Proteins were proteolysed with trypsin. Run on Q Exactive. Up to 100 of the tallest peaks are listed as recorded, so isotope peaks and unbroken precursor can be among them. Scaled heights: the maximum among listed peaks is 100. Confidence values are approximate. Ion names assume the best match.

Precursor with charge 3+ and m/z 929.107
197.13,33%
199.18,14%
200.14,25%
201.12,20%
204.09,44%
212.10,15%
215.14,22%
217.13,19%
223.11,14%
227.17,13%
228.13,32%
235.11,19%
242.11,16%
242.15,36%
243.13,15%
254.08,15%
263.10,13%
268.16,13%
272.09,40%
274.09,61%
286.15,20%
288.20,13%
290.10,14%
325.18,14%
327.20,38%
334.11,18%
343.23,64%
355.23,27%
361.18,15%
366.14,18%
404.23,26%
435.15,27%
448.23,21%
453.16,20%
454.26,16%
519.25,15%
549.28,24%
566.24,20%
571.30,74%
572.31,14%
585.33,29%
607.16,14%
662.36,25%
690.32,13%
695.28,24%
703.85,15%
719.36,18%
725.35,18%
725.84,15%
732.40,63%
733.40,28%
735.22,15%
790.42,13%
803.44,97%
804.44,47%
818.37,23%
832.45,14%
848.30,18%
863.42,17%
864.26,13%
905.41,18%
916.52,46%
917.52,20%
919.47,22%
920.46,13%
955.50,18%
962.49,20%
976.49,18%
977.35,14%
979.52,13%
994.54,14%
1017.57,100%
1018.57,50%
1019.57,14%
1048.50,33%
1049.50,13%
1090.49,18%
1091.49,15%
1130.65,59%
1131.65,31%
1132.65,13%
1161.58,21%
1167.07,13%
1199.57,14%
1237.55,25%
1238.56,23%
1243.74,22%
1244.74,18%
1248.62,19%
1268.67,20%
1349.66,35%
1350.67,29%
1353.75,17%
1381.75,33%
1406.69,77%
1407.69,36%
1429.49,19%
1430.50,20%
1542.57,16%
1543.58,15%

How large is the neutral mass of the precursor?
The value is 2784.299 Da, the product of (m/z − 1.00728) and 3.

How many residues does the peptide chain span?
Length: 24 residues.

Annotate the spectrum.
b3-H2O = 272.09 | b3 = 290.10 | int(QPV) = 325.18 | y3 = 343.23 | int(QLL) = 355.23 | b4-H2O = 435.15 | b4 = 453.16 | y4-NH3 = 454.26 | b5 = 566.24 | y5 = 585.33 | b6 = 695.28 | y6 = 732.40 | y6 13C = 733.40 | y7 = 803.44 | y7 13C = 804.44 | y8 = 916.52 | y8 13C = 917.52 | y9 = 1017.57 | y9 13C = 1018.57 | y9 13C2 = 1019.57 | y10 = 1130.65 | y10 13C = 1131.65 | y10 13C2 = 1132.65 | y20(2+) = 1167.07 | y11 = 1243.74 | y11 13C = 1244.74 | b12 = 1429.49 | b12 13C = 1430.50 | b13 = 1542.57 | b13 13C = 1543.58

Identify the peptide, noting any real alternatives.
DSSYLESDC[Carbamidomethyl]DEQLLITIAFNQPVK
How sure: fairly high

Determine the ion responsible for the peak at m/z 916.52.
That peak, m/z 916.52, is y8: the last 8 residues (IAFNQPVK), charge 1+.

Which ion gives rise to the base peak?
Peak m/z 1017.57 -> y9: the last 9 residues (TIAFNQPVK), charge 1+.